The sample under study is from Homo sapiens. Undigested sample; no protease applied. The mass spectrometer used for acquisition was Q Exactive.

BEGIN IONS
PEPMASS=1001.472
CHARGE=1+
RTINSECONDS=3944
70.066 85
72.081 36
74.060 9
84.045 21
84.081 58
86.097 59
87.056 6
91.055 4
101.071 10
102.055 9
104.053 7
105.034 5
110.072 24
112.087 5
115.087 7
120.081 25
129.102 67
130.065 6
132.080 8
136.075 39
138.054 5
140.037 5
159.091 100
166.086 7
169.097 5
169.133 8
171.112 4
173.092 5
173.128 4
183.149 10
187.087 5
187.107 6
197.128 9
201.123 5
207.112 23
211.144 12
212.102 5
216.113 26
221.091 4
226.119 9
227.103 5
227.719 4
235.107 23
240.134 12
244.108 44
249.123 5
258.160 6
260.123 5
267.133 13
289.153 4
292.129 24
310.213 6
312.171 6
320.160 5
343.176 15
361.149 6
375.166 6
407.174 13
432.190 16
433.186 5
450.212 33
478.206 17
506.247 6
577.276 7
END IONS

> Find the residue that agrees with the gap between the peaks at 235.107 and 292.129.
Gap of 57.022 observed, consistent with residue mass 57.021 for glycine (G).

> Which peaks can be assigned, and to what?
72.081,imm V
74.060,imm T
120.081,imm F
136.075,imm Y
159.091,imm W
166.086,y1+
207.112,a2+
235.107,b2+
249.123,y2-H2O+
260.123,int(SAT)
267.133,y2+
292.129,b3+
320.160,y3-H2O+
343.176,int(GWV)
450.212,a4+
478.206,b4+
577.276,b5+

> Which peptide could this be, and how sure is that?
AYGWVSATF [almost certain]